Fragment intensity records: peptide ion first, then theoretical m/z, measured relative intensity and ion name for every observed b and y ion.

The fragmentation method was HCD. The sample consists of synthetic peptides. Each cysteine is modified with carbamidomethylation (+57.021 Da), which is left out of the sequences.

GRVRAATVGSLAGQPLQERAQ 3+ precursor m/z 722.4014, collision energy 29
147.076 6 y1
214.130 2 b2
218.114 3 y2
235.153 5 b4²⁺
270.672 1 b5²⁺
306.190 1 b6²⁺
356.714 4 b7²⁺
374.215 10 y3
406.248 5 b8²⁺
421.230 30 y7²⁺
434.759 4 b9²⁺
478.275 18 b10²⁺
485.259 2 y8²⁺
503.257 8 y4
534.817 28 b11²⁺
570.336 36 b12²⁺
598.847 25 b13²⁺
631.316 17 y5
662.876 98 b14²⁺
711.402 10 b15²⁺
712.421 5 b7
744.400 11 y6
767.944 12 b16²⁺
831.974 7 b17²⁺
841.453 100 y7
896.495 9 b18²⁺
969.511 6 y8
976.537 4 y19²⁺
1026.533 28 y9
1068.627 2 b11
1097.570 17 y10
1139.664 2 b12
1196.686 4 b13
1210.654 3 y11
1324.744 4 b14
1354.707 2 y13

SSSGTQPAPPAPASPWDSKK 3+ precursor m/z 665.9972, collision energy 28
147.113 6 y1
175.071 4 b2
362.240 5 y3
380.703 2 y6²⁺
424.219 3 y7²⁺
508.264 35 y9²⁺
548.231 4 b6
592.309 2 y11²⁺
640.835 100 y12²⁺
676.354 4 y13²⁺
716.321 10 b8
724.880 18 y14²⁺
760.399 13 y6
847.431 6 y7
918.468 6 y8
981.464 6 b11
1015.521 27 y9
1086.558 4 y10
1183.611 12 y11
1280.663 12 y12

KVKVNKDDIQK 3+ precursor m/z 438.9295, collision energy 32
147.113 100 y1
228.171 48 b2
275.171 37 y2
349.240 6 b6²⁺
356.266 5 b3
373.706 12 y6²⁺
388.255 36 y3
406.753 11 b7²⁺
430.727 14 y7²⁺
455.334 7 b4
464.267 50 b8²⁺
480.261 14 y8²⁺
503.282 40 y4
520.809 26 b9²⁺
544.309 77 y9²⁺
569.377 28 b5
584.838 10 b10²⁺
593.843 81 y10²⁺
618.309 86 y5
746.404 21 y6
860.447 53 y7
927.526 18 b8
959.516 50 y8

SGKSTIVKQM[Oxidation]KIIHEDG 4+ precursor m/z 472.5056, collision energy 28
145.061 14 b2
191.066 37 y2
273.156 12 b3
320.109 11 y3
342.172 16 y6²⁺
360.188 9 b4
401.245 8 b8²⁺
406.219 7 y7²⁺
438.568 14 y11³⁺
439.923 21 b12³⁺
457.168 42 y4
461.235 82 b5
465.274 6 b9²⁺
476.262 9 y12³⁺
523.304 54 b14³⁺
538.956 10 y14³⁺
543.766 9 y9²⁺
566.319 26 b15³⁺
570.252 29 y5
574.320 61 b6
581.654 12 y15³⁺
600.661 21 y16³⁺
602.840 20 b11²⁺
607.814 64 y10²⁺
657.348 100 y11²⁺
673.388 10 b7
683.336 27 y6
713.890 12 y12²⁺
807.930 9 y14²⁺
811.431 8 y7

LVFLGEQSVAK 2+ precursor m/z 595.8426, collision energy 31
147.113 9 y1
213.160 63 b2
218.150 12 y2
317.218 9 y3
360.228 31 b3
404.250 11 y4
416.232 2 y8²⁺
473.312 2 b4
489.766 8 y9²⁺
532.309 8 y5
661.352 10 y6
718.373 100 y7
831.457 41 y8
978.525 89 y9
1077.594 4 y10

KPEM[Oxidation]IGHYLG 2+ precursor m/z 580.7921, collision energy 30
189.123 11 y2
226.155 9 b2
352.187 8 y3
355.198 2 b3
405.202 100 b7²⁺
486.734 98 b8²⁺
489.246 4 y4
516.745 10 y9²⁺
543.276 40 b9²⁺
546.267 4 y5
615.317 3 b5
659.351 2 y6
672.339 7 b6
806.387 2 y7
809.397 44 b7
935.429 3 y8
972.461 6 b8
1032.482 10 y9

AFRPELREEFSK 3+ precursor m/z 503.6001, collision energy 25
147.113 12 y1
219.113 1 b2
234.145 5 y2
375.214 3 b3
381.213 5 y3
398.203 1 y6²⁺
435.751 2 b7²⁺
454.745 100 y7²⁺
472.267 1 b4
500.272 3 b8²⁺
510.256 1 y4
564.793 20 b9²⁺
567.793 7 y9²⁺
601.309 44 b5
638.328 21 b10²⁺
645.844 1 y10²⁺
681.844 53 b11²⁺
714.393 1 b6
719.378 1 y11²⁺

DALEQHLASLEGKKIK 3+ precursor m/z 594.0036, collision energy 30
147.113 39 y1
187.071 74 b2
260.197 12 y2
287.208 11 y5²⁺
300.155 57 b3
388.292 7 y3
429.198 100 b4
543.848 9 y10²⁺
573.408 19 y5
612.377 28 y11²⁺
676.406 26 y12²⁺
702.451 21 y6
740.928 69 y13²⁺
797.470 78 y14²⁺
878.437 8 b8
902.567 19 y8
965.469 7 b9
973.604 18 y9

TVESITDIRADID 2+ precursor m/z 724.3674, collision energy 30
134.045 3 y1
201.123 84 b2
247.129 6 y2
330.166 26 b3
417.198 19 b4
433.193 2 y4
459.730 1 y8²⁺
516.272 2 y9²⁺
530.282 3 b5
589.294 20 y5
601.307 2 b11²⁺
631.330 3 b6
702.378 59 y6
746.357 1 b7
817.405 32 y7
918.453 100 y8
1015.542 4 b9
1031.537 23 y9
1118.569 55 y10
1201.606 12 b11
1247.611 76 y11

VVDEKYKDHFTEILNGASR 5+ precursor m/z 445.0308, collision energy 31
131.579 1 y2²⁺
167.098 3 y3²⁺
175.119 22 y1
195.608 2 y4²⁺
199.144 26 b2
252.630 2 y5²⁺
262.151 100 y2
314.171 38 b3
333.188 19 y3
390.210 54 y4
421.212 1 b10³⁺
443.214 4 b4
454.894 2 b11³⁺
497.909 3 b12³⁺
504.252 41 y5
557.780 3 b9²⁺
571.309 2 b5
573.298 2 b14³⁺
611.312 1 b15³⁺
631.314 5 b10²⁺
680.336 1 y12²⁺
681.838 9 b11²⁺
734.372 3 b6
746.359 45 b12²⁺
802.901 14 b13²⁺
859.443 1 b14²⁺
859.463 1 y8
954.484 1 y16²⁺
977.494 1 b8
1114.553 1 b9

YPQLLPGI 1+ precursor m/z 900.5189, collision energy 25
261.123 1 b2
286.176 10 y3
389.182 8 b3
399.260 6 y4
502.266 32 b4
512.344 1 y5
615.350 100 b5
640.403 1 y6
712.403 3 b6
737.456 1 y7
769.424 2 b7